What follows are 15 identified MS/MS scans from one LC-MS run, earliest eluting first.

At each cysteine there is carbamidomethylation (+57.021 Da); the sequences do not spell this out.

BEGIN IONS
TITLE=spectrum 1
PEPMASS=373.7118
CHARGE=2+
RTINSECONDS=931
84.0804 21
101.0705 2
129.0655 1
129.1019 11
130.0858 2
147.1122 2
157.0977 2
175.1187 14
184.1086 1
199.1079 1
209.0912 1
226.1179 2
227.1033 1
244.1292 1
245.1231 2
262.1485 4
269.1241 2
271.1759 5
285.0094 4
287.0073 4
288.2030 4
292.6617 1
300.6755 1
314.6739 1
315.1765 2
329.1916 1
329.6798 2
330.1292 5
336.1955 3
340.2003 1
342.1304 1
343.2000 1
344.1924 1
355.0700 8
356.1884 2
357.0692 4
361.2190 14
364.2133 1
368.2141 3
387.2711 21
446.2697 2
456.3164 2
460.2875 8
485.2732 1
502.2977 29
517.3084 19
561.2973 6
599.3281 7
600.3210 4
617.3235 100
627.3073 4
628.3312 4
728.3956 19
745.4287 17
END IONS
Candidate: GATGVVSR, 99%
Formula: C30H55N11O11 | Precursor error: +1.1 ppm | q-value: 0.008 | Protein: ATPase family AAA domain-containing protein 3A homolog (bor, Q9VEX6) | Observed mass: 745.409 Da | Residues whose order the peaks leave open: G1-A2
Marked peaks:
- 175.1187: y1 +R
- 262.1485: y2 +S
- 361.2190: y3 +V
- 460.2875: y4 +V
- 517.3084: y5 +G
- 129.0655: b2 +GA
- 485.2732: b6
- 245.1231: y2-NH3
- 344.1924: y3-NH3
- 300.6755: y6-H2O 2+
- 336.1955: y7-H2O 2+
- 269.1241: b4-H2O
- 101.0705: a2

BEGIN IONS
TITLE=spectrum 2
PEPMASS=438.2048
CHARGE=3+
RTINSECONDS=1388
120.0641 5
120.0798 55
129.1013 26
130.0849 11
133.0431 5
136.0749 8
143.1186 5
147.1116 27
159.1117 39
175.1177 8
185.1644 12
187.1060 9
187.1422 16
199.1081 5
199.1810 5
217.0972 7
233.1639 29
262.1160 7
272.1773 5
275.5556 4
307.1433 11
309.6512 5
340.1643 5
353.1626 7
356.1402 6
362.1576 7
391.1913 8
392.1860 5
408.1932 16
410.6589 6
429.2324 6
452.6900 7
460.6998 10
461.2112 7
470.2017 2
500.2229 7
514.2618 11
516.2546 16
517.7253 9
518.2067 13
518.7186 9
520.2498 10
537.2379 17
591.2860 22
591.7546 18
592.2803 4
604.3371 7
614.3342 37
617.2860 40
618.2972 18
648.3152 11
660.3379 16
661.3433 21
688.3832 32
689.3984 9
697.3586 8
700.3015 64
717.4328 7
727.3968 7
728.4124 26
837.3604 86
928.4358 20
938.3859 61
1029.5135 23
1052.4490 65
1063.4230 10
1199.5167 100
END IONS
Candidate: LFNTHYETCK, 99%
Formula: C58H85N15O18S | Precursor error: +0.6 ppm | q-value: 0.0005 | Protein: LD15904p (pzg, Q9VP57) | Observed mass: 1311.593 Da | Residues whose order the peaks leave open: N3-T4
Marked peaks:
- 147.1116: y1 +K
- 307.1433: y2 +C
- 408.1932: y3 +T
- 537.2379: y4 +E
- 700.3015: y5 +Y
- 837.3604: y6 +H
- 1052.4490: y8 +NT
- 1199.5167: y9 +F
- 129.1013: y1-H2O
- 130.0849: y1-NH3
- 460.6998: y7-H2O 2+
- 517.7253: y8-H2O 2+
- 518.2067: y8-NH3 2+
- 591.7546: y9-NH3 2+
- 233.1639: a2
- 500.2229: int FNTH
- 120.0798: imm F
- 133.0431: imm C(cam)
- 136.0749: imm Y

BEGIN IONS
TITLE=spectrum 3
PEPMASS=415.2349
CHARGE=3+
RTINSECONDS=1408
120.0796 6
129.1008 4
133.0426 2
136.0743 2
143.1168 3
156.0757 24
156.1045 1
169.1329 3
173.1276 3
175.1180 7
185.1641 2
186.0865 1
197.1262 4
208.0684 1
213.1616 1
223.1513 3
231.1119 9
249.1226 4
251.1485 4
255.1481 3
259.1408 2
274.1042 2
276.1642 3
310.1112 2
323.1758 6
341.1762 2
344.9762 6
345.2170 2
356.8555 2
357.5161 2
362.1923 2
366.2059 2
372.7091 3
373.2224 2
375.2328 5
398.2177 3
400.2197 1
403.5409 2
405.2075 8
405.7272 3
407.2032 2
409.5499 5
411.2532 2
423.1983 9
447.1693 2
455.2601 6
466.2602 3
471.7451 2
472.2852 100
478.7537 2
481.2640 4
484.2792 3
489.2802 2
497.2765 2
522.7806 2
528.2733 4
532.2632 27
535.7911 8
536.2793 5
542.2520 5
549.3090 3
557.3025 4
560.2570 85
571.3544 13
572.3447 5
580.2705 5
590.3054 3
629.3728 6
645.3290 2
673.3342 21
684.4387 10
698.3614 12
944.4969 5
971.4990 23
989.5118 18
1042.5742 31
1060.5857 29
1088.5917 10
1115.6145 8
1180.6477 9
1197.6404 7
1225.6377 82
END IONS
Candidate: HLDGHLVPVTR, 99%
Formula: C55H90N18O15 | Precursor error: -0.3 ppm | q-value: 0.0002 | Protein: DnaJ homolog shv (shv, Q9VPQ2) | Observed mass: 1242.683 Da | Residues whose order the peaks leave open: H1-L2, D3-G4
Marked peaks:
- 175.1180: y1 +R
- 276.1642: y2 +T
- 375.2328: y3 +V
- 472.2852: y4 +P
- 571.3544: y5 +V
- 684.4387: y6 +L
- 411.2532: y7 2+ +H
- 497.2765: y9 2+ +DG
- 251.1485: b2 +HL
- 423.1983: b4 +DG
- 560.2570: b5 +H
- 673.3342: b6 +L
- 259.1408: y2-NH3
- 455.2601: y4-NH3
- 542.2520: b5-H2O
- 223.1513: a2
- 532.2632: a5
- 310.1112: int DGH

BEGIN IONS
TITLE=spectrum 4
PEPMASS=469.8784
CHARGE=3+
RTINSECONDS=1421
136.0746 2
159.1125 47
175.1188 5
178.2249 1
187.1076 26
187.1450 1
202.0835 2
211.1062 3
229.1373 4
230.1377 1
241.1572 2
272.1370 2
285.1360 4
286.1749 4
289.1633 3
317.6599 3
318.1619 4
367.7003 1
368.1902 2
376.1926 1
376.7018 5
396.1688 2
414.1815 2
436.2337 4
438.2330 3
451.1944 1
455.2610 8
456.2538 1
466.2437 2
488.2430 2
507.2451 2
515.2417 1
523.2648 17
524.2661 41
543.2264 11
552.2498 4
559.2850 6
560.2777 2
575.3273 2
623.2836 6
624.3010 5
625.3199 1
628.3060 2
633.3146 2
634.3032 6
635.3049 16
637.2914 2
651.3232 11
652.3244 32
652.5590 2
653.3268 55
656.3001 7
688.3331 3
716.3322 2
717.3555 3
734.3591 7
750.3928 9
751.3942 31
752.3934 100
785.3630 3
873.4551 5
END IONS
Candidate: HFEELEATM[+15.9949]ER, 90%
Formula: C59H90N16O22S | Precursor error: -0.2 ppm | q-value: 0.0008 | Protein: Brahma associated protein 155 kDa (mor, Q9VF03) | Observed mass: 1406.613 Da | Residues whose order the peaks leave open: H1-F2, M9-E10
Marked peaks:
- 175.1188: y1 +R
- 451.1944: y3 +M[+15.9949]E
- 552.2498: y4 +T
- 623.2836: y5 +A
- 285.1360: b2 +HF
- 414.1815: b3 +E
- 543.2264: b4 +E
- 656.3001: b5 +L
- 559.2850: y5-CH4SO
- 688.3331: y6-CH4SO
- 396.1688: b3-H2O

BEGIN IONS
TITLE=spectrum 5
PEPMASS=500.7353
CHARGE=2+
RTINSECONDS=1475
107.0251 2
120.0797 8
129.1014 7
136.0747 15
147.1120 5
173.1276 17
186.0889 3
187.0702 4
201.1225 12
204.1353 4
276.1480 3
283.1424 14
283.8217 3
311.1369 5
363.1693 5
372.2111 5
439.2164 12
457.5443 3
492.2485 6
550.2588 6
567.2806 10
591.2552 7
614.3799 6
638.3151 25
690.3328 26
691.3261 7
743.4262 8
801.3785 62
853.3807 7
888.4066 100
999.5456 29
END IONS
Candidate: FYVEEEGK, 99%
Formula: C46H65N9O16 | Precursor error: +1.1 ppm | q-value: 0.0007 | Protein: Phosphoglycerate kinase (Pgk, Q01604) | Observed mass: 999.456 Da | Residues whose order the peaks leave open: none
Marked peaks:
- 147.1120: y1 +K
- 204.1353: y2 +G
- 591.2552: y5 +EEE
- 690.3328: y6 +V
- 853.3807: y7 +Y
- 311.1369: b2 +FY
- 129.1014: y1-H2O
- 283.1424: a2
- 120.0797: imm F
- 136.0747: imm Y

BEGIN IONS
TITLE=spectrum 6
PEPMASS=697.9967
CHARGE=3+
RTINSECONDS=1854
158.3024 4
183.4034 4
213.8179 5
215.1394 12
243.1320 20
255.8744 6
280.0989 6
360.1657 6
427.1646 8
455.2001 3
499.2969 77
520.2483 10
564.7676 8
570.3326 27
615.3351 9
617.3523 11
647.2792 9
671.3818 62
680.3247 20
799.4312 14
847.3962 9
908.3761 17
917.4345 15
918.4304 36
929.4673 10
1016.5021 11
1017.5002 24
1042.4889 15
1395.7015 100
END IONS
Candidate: IEFEQNM[+15.9949]AANEQTAPINR, 90%
Formula: C87H138N26O32S | Precursor error: -0.4 ppm | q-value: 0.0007 | Protein: E3 ubiquitin-protein ligase Bre1 (Bre1, Q9VRP9) | Observed mass: 2090.968 Da | Residues whose order the peaks leave open: I1-E2, F3-M7, A8-E11, P15-R18
Marked peaks:
- 499.2969: y4
- 570.3326: y5 +A
- 671.3818: y6 +T
- 799.4312: y7 +Q
- 243.1320: b2 +IE
- 908.3761: b7
- 215.1394: a2

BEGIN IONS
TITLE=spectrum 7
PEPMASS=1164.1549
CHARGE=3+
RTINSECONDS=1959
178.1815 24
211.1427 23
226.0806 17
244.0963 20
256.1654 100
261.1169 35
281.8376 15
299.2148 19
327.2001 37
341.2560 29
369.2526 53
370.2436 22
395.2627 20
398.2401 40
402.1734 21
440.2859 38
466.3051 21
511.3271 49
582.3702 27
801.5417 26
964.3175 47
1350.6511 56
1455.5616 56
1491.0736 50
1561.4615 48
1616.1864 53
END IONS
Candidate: AALLAAAAQQQHQQLEEQHDDDDGDGDDDENQ, 90%
Formula: C138H208N44O63 | Precursor error: +0.1 ppm | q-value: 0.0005 | Observed mass: 3489.443 Da | Residues whose order the peaks leave open: A1-L3, A8-Q18, H19-D23, G24-E30, N31-Q32
Marked peaks:
- 261.1169: y2 +NQ
- 964.3175: y9
- 1561.4615: y14
- 256.1654: b3 +AAL
- 369.2526: b4 +L
- 440.2859: b5 +A
- 511.3271: b6 +A
- 582.3702: b7 +A
- 244.0963: y2-NH3
- 341.2560: a4

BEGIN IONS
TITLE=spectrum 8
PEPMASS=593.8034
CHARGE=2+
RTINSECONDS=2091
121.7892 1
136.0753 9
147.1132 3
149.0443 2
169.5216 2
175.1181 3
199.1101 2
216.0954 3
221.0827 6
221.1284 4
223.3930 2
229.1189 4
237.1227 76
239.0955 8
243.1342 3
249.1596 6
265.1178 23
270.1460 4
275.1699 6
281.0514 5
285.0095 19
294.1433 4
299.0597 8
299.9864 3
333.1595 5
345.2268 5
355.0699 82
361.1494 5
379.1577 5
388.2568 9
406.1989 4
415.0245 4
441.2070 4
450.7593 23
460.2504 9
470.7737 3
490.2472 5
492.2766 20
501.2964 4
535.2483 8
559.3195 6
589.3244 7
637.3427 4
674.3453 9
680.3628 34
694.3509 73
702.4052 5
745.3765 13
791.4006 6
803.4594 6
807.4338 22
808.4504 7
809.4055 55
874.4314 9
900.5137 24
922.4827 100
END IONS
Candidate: TYIEYEIQK, 99%
Formula: C55H83N11O18 | Precursor error: +0.4 ppm | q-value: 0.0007 | Protein: Ubiquitin carboxyl-terminal hydrolase (Uch-L5, Q9XZ61) | Observed mass: 1185.592 Da | Residues whose order the peaks leave open: T1-Y2, Y5-E6
Marked peaks:
- 147.1132: y1 +K
- 275.1699: y2 +Q
- 388.2568: y3 +I
- 680.3628: y5 +YE
- 809.4055: y6 +E
- 922.4827: y7 +I
- 265.1178: b2 +TY
- 791.4006: y6-H2O
- 237.1227: a2
- 243.1342: int IE
- 406.1989: int YIE
- 136.0753: imm Y

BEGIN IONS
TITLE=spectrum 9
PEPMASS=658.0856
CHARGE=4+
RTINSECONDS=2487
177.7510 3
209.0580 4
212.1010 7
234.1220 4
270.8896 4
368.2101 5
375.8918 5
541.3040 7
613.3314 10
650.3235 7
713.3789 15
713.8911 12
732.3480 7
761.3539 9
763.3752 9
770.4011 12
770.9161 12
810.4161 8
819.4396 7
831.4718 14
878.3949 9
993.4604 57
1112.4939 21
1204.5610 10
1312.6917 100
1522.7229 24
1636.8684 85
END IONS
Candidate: VQVHADIDDPNISGSLHGNEIISAK, 90%
Formula: C112H181N33O40 | Precursor error: -0.4 ppm | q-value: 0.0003 | Protein: Deformed epidermal autoregulatory factor 1 (Deaf1, Q24180) | Observed mass: 2628.313 Da | Residues whose order the peaks leave open: V1-D6, I7-D9, G14-S15, L16-H17, G18-K25
Marked peaks:
- 831.4718: y8
- 541.3040: y10 2+ +LH
- 613.3314: y12 2+ +GS
- 1312.6917: y13 +S
- 713.3789: y14 2+ +I
- 770.4011: y15 2+ +N
- 1636.8684: y16 +P
- 650.3235: b6
- 993.4604: b9 +IDD
- 1204.5610: b11 +PN
- 810.4161: y16-NH3 2+
- 212.1010: int PN

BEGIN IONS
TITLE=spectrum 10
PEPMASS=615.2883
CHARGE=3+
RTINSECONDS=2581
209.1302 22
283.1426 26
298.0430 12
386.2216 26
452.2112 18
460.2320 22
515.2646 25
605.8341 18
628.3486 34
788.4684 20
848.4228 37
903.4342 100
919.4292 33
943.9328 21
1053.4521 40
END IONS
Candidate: KTPDDFEYGYLEPNR, 90%
Formula: C83H118N20O28 | Precursor error: +0.3 ppm | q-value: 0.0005 | Protein: NADH dehydrogenase [ubiquinone] 1 alpha subcomplex assembly factor 4 (NdufAF4, Q9VH39) | Observed mass: 1842.843 Da | Residues whose order the peaks leave open: K1-Y8, P13-R15
Marked peaks:
- 386.2216: y3 +PNR
- 515.2646: y4 +E
- 628.3486: y5 +L
- 848.4228: y7 +GY
- 1053.4521: b9

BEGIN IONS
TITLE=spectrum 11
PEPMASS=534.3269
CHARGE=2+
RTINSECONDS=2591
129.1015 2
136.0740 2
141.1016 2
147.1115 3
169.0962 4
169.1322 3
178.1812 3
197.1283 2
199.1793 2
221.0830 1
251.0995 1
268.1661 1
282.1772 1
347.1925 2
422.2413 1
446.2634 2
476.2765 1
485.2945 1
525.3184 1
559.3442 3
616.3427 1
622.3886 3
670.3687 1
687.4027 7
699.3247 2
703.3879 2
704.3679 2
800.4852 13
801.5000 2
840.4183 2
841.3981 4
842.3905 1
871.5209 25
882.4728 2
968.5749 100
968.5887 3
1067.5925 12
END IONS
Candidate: VPALQLVAEK, 99%
Formula: C49H86N12O14 | Precursor error: +0.6 ppm | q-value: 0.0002 | Protein: Glutathione S transferase O3 (GstO3, Q9VSL2) | Observed mass: 1066.639 Da | Residues whose order the peaks leave open: A8-E9
Marked peaks:
- 147.1115: y1 +K
- 347.1925: y3 +AE
- 446.2634: y4 +V
- 559.3442: y5 +L
- 687.4027: y6 +Q
- 800.4852: y7 +L
- 871.5209: y8 +A
- 968.5749: y9 +P
- 197.1283: b2 +VP
- 268.1661: b3 +A
- 622.3886: b6 +LQL
- 129.1015: y1-H2O
- 670.3687: y6-NH3
- 476.2765: y9-NH3 2+
- 169.1322: a2
- 525.3184: parent-H2O 2+
- 141.1016: int PA-CO
- 169.0962: int PA

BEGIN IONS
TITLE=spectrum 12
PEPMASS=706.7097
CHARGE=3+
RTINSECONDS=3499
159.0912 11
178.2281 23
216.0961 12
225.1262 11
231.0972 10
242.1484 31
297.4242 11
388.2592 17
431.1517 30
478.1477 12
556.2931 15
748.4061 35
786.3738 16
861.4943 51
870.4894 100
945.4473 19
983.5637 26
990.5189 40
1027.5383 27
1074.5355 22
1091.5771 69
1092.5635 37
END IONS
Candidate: LQSQVETLQTEIM[+15.9949]NVQIK, 90%
Formula: C90H156N24O32S | Precursor error: +1.6 ppm | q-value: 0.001 | Observed mass: 2117.107 Da | Residues whose order the peaks leave open: L1-Q2, S3-Q9, M13-V15, Q16-K18
Marked peaks:
- 388.2592: y3 +QIK
- 748.4061: y6 +M[+15.9949]NV
- 861.4943: y7 +I
- 990.5189: y8 +E
- 1091.5771: y9 +T
- 242.1484: b2 +LQ
- 1027.5383: b9
- 1074.5355: y9-NH3
- 225.1262: b2-NH3
- 216.0961: int QS
- 231.0972: int ET

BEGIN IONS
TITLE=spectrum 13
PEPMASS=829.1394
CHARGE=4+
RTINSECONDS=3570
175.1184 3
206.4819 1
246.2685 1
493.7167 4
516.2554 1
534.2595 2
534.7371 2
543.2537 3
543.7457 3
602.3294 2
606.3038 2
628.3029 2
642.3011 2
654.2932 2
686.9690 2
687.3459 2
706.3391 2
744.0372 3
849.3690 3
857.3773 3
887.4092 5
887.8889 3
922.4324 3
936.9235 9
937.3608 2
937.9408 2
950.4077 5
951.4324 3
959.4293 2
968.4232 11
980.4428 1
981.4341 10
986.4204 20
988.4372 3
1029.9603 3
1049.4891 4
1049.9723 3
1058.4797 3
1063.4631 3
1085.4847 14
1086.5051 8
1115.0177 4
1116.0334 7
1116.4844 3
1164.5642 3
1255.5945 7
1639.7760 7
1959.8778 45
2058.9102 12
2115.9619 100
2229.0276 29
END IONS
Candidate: EFHDINTEVLGVSVDSHFSHLTWCNVDR, 90%
Formula: C145H213N41O47S | Precursor error: +0.8 ppm | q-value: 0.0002 | Protein: Thioredoxin-dependent peroxide reductase, mitochondrial (Prx3, Q9VEJ0) | Observed mass: 3312.528 Da | Residues whose order the peaks leave open: E1-T7, D15-L21, W23-D27
Marked peaks:
- 175.1184: y1 +R
- 849.3690: y6
- 950.4077: y7 +T
- 887.4092: y14 2+
- 936.9235: y15 2+ +V
- 1959.8778: y16 +S
- 980.4428: y16 2+
- 2058.9102: y17 +V
- 1029.9603: y17 2+
- 2115.9619: y18 +G
- 1058.4797: y18 2+
- 2229.0276: y19 +L
- 1115.0177: y19 2+
- 1164.5642: y20 2+ +V
- 857.3773: b7
- 986.4204: b8 +E
- 493.7167: b8 2+
- 1085.4847: b9 +V
- 543.2537: b9 2+
- 1255.5945: b11 +LG
- 628.3029: b11 2+
- 1049.4891: y18-H2O 2+
- 1049.9723: y18-NH3 2+
- 968.4232: b8-H2O
- 534.7371: b9-NH3 2+

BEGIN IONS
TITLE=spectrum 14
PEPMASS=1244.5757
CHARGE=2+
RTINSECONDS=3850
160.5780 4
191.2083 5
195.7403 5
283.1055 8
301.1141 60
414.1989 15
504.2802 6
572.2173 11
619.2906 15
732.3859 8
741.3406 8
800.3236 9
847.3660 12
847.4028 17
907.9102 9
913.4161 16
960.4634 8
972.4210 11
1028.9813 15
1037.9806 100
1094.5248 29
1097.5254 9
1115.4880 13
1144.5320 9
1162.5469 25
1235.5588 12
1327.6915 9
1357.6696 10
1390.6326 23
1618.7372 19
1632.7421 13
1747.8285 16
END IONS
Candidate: DGQLPTEEDIDLSDIDLDKDEL, 90%
Formula: C104H166N24O46 | Precursor error: -0.8 ppm | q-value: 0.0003 | Protein: Protein disulfide-isomerase A6 homolog (CaBP1, Q9V438) | Observed mass: 2487.137 Da | Residues whose order the peaks leave open: D1-Q3, P5-E7, E8-L12, S13-I15, D18-L22
Marked peaks:
- 619.2906: y5
- 732.3859: y6 +L
- 847.4028: y7 +D
- 1162.5469: y10 +SDI
- 1747.8285: y15
- 1037.9806: y18 2+ +PTE
- 1094.5248: y19 2+ +L
- 301.1141: b3 +DGQ
- 414.1989: b4 +L
- 741.3406: b7 +PTE
- 1144.5320: y10-H2O
- 1028.9813: y18-H2O 2+
- 283.1055: b3-H2O
- 1235.5588: parent-H2O 2+
- 572.2173: int PTEED

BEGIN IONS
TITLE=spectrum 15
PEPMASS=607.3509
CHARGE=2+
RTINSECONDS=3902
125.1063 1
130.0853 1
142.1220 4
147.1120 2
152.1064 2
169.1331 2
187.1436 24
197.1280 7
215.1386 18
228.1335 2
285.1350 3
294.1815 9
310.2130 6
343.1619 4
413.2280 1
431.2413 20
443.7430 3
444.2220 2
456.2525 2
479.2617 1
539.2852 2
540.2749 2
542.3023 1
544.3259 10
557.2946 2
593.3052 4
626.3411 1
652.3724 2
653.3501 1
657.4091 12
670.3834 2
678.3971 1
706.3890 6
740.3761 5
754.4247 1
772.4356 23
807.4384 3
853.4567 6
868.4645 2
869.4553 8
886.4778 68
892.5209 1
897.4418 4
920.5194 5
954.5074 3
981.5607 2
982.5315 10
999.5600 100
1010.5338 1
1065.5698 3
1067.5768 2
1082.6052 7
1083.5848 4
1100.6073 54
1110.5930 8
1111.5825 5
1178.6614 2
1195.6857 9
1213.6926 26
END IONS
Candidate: LTLNDLLHFK, 99%
Formula: C57H92N14O15 | Precursor error: +0.5 ppm | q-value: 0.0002 | Protein: Regulatory protein zeste (z, P09956) | Observed mass: 1212.687 Da | Residues whose order the peaks leave open: none
Marked peaks:
- 147.1120: y1 +K
- 294.1815: y2 +F
- 431.2413: y3 +H
- 544.3259: y4 +L
- 657.4091: y5 +L
- 772.4356: y6 +D
- 886.4778: y7 +N
- 443.7430: y7 2+
- 999.5600: y8 +L
- 1100.6073: y9 +T
- 215.1386: b2 +LT
- 557.2946: b5 +LND
- 670.3834: b6 +L
- 920.5194: b8 +LH
- 1067.5768: b9 +F
- 130.0853: y1-NH3
- 413.2280: y3-H2O
- 754.4247: y6-H2O
- 868.4645: y7-H2O
- 869.4553: y7-NH3
- 981.5607: y8-H2O
- 982.5315: y8-NH3
- 1082.6052: y9-H2O
- 1083.5848: y9-NH3
- 542.3023: y9-NH3 2+
- 197.1280: b2-H2O
- 310.2130: b3-H2O
- 539.2852: b5-H2O
- 540.2749: b5-NH3
- 652.3724: b6-H2O
- 653.3501: b6-NH3
- 187.1436: a2
- 892.5209: a8
- 1213.6926: parent
- 228.1335: int LN
- 285.1350: int HF
- 343.1619: int LND
- 479.2617: int DLLH

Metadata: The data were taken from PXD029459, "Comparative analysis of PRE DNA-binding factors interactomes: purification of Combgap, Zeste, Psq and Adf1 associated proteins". Sample origin: Drosophila melanogaster. Conditions of this sample: strain: S2 cells; material: nuclear extract; extract: immunoprecipitation eluate. Protease: trypsin. Run on Orbitrap Fusion Lumos.